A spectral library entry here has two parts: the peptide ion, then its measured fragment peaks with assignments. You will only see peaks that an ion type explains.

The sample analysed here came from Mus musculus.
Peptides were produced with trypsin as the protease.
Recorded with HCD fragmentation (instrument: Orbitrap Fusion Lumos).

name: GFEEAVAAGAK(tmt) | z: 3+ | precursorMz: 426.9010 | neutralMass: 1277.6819
pic 120.081 / 67 immonium F
pic 143.082 / 4 int AA
pic 143.118 / 6 int AV-CO
pic 171.113 / 6 int AV
pic 173.092 / 4 int EA-CO
pic 177.102 / 57 a2
pic 183.076 / 3 int EA-H2O
pic 200.103 / 4 int AAG
pic 201.087 / 9 int EA
pic 205.097 / 13 b2
pic 224.160 / 4 y2++
pic 230.170 / 24 intact tag
pic 231.098 / 6 int EE-CO
pic 241.082 / 11 int EE-H2O
pic 242.150 / 2 int AVA
pic 249.124 / 3 int FE-CO
pic 259.093 / 17 int EE
pic 277.118 / 8 int FE
pic 282.145 / 4 int EAV-H2O
pic 300.156 / 3 int EAV
pic 312.119 / 16 int EEA-H2O
pic 330.130 / 17 int EEA
pic 334.140 / 6 b3
pic 359.249 / 2 y1-NH3
pic 376.276 / 100 y1
pic 406.161 / 5 int FEE
pic 447.313 / 34 y2
pic 463.183 / 3 b4
pic 477.198 / 2 int FEEA
pic 486.324 / 2 y3-H2O
pic 504.335 / 97 y3
pic 506.225 / 3 a5
pic 516.209 / 3 b5-H2O
pic 534.220 / 7 b5
pic 575.371 / 31 y4
pic 633.288 / 3 b6
pic 646.409 / 20 y5
pic 745.477 / 2 y6
$$$$
Match confidence: 0.99

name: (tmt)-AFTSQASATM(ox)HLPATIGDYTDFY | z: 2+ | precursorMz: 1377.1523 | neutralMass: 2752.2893
pic 120.081 / 13 immonium F
pic 136.076 / 20 immonium Y
pic 169.097 / 16 int PA
pic 230.170 / 44 intact tag
pic 252.134 / 30 int PAT-H2O
pic 270.145 / 42 int PAT
pic 273.212 / 24 a1
pic 286.140 / 10 int IGD
pic 301.207 / 47 b1
pic 380.145 / 10 int DYT
pic 383.229 / 11 int LPAT
pic 420.281 / 15 a2
pic 448.276 / 33 b2
pic 549.323 / 36 b3
pic 555.277 / 29 int PATIGD
pic 618.345 / 10 b4-H2O
pic 636.355 / 27 b4
pic 689.835 / 23 b11++
pic 690.339 / 24 b11++ 13C
pic 736.419 / 23 a5
pic 764.414 / 70 b5
pic 835.451 / 78 b6
pic 894.487 / 20 a7
pic 904.474 / 16 b7-H2O
pic 922.483 / 76 b7
pic 965.525 / 12 a8
pic 975.510 / 23 b8-H2O
pic 993.520 / 57 b8
pic 1066.574 / 12 a9
pic 1076.558 / 32 b9-H2O
pic 1094.569 / 100 b9
pic 1177.605 / 74 b10-CH4SO
pic 1223.593 / 13 b10-H2O
pic 1241.603 / 34 b10
pic 1262.559 / 11 y11
pic 1314.664 / 54 b11-CH4SO
pic 1427.750 / 16 b12-CH4SO
$$$$
Match confidence: 0.99

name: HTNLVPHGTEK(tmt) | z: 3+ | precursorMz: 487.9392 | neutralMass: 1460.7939
pic 195.088 / 9 int HG
pic 200.139 / 6 int NL-CO
pic 207.124 / 12 int PH-CO
pic 211.119 / 3 a2
pic 216.098 / 20 int TN
pic 228.134 / 6 int NL
pic 230.170 / 55 intact tag
pic 235.119 / 21 int PH
pic 239.114 / 15 b2
pic 329.182 / 13 int TNL
pic 353.157 / 9 b3
pic 376.276 / 20 y1
pic 391.722 / 8 y5-H2O++
pic 400.727 / 20 y5++
pic 438.246 / 8 a4
pic 440.248 / 8 y6-H2O++
pic 448.230 / 10 b4-H2O
pic 449.254 / 8 y6++
pic 466.241 / 29 b4
pic 505.318 / 18 y2
pic 537.314 / 7 a5
pic 547.299 / 17 b5-H2O
pic 565.309 / 23 b5
pic 606.366 / 23 y3
pic 644.351 / 5 b6-H2O
pic 645.377 / 10 y4-H2O
pic 663.387 / 100 y4
pic 782.434 / 4 y5-H2O
pic 800.446 / 21 y5
pic 879.488 / 6 y6-H2O
pic 897.498 / 38 y6
$$$$
Match confidence: 0.99

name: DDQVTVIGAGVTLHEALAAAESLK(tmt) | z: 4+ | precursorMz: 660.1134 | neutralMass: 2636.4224
pic 143.081 / 4 int AA
pic 173.128 / 21 int VT-CO
pic 183.113 / 5 int VT-H2O
pic 201.087 / 6 int EA
pic 201.123 / 13 int VT
pic 203.066 / 8 a2
pic 230.170 / 12 intact tag
pic 231.061 / 18 b2
pic 244.093 / 6 int DQ
pic 245.183 / 3 y2++
pic 341.109 / 6 b3-H2O
pic 359.120 / 35 b3
pic 376.276 / 100 y1
pic 430.193 / 4 a4
pic 458.188 / 11 b4
pic 489.360 / 39 y2
pic 541.225 / 17 b5-H2O
pic 559.236 / 6 b5
pic 576.392 / 67 y3
pic 640.294 / 13 b6-H2O
pic 658.304 / 4 b6
pic 687.423 / 10 y4-H2O
pic 705.434 / 28 y4
pic 776.471 / 17 y5
pic 847.508 / 8 y6
pic 918.545 / 8 y7
pic 934.028 / 5 y17++
pic 1031.628 / 5 y8
pic 1102.666 / 5 y9
pic 1231.708 / 5 y10
pic 1368.765 / 4 y11
$$$$
Match confidence: 0.99

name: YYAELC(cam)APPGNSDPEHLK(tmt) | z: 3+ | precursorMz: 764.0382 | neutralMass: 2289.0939
pic 133.043 / 4 immonium C(cam)
pic 136.076 / 40 immonium Y
pic 141.102 / 4 int AP-CO
pic 169.097 / 2 int AP
pic 201.087 / 10 int AE
pic 204.080 / 5 int C(cam)A-CO
pic 207.113 / 3 int YA-CO
pic 230.170 / 7 intact tag
pic 232.075 / 5 int C(cam)A
pic 235.108 / 8 int YA
pic 269.124 / 4 int PGN
pic 274.122 / 4 int LC(cam)
pic 299.139 / 41 a2
pic 313.713 / 6 y3++
pic 314.171 / 5 int AEL
pic 327.134 / 24 b2
pic 345.159 / 2 int LC(cam)A
pic 364.151 / 7 int YAE
pic 366.177 / 4 int PPGN
pic 376.276 / 24 y1
pic 398.171 / 11 b3
pic 426.761 / 8 y5++
pic 471.184 / 17 int PGNSD
pic 489.360 / 20 y2
pic 499.220 / 3 a4
pic 527.214 / 5 b4
pic 568.236 / 31 int PPGNSD
pic 613.322 / 8 y9++
pic 626.419 / 19 y3
pic 652.843 / 3 y10-H2O++
pic 653.336 / 3 y10-NH3++
pic 661.849 / 38 y10++
pic 701.370 / 7 y11-H2O++
pic 710.376 / 100 y11++
pic 745.894 / 4 y12++
pic 755.462 / 4 y4
pic 852.514 / 96 y5
pic 967.541 / 6 y6
pic 1054.572 / 6 y7
pic 1168.613 / 3 y8
pic 1225.639 / 11 y9
pic 1322.690 / 26 y10
pic 1419.743 / 10 y11
$$$$
Match confidence: 0.99

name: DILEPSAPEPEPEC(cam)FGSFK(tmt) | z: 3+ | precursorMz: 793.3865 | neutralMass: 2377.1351
pic 120.081 / 17 immonium F
pic 133.043 / 6 immonium C(cam)
pic 167.081 / 8 int PS-H2O
pic 185.092 / 4 int PS
pic 199.108 / 32 int EP-CO
pic 201.123 / 64 a2
pic 209.092 / 5 int EP-H2O
pic 215.139 / 4 int LE-CO
pic 227.103 / 75 int EP
pic 229.118 / 49 b2
pic 230.170 / 17 intact tag
pic 238.119 / 16 int PSA-H2O
pic 243.134 / 17 int LE
pic 256.129 / 11 int PSA
pic 297.181 / 3 y3-NH3++
pic 298.140 / 6 int APE
pic 324.156 / 9 int PEP
pic 342.203 / 21 b3
pic 365.128 / 3 int C(cam)FG
pic 376.276 / 42 y1
pic 387.134 / 24 int PEC(cam)
pic 453.198 / 21 int PEPE
pic 471.245 / 8 b4
pic 482.225 / 20 int PSAPE
pic 523.344 / 41 y2
pic 534.202 / 4 int PEC(cam)F
pic 600.800 / 16 y8++
pic 610.376 / 34 y3
pic 649.386 / 6 y4-H2O
pic 667.398 / 100 y4
pic 679.294 / 3 int PEPEPE
pic 713.848 / 5 y10++
pic 714.349 / 7 y10++ 13C
pic 796.456 / 4 y5-H2O
pic 814.466 / 48 y5
pic 974.496 / 35 y6
pic 1085.528 / 5 y7-H2O
pic 1103.539 / 10 y7
pic 1182.581 / 4 y8-H2O
pic 1183.583 / 4 y8-H2O 13C
pic 1200.591 / 41 y8
pic 1426.686 / 11 y10
pic 1427.689 / 18 y10 13C
$$$$
Match confidence: 0.99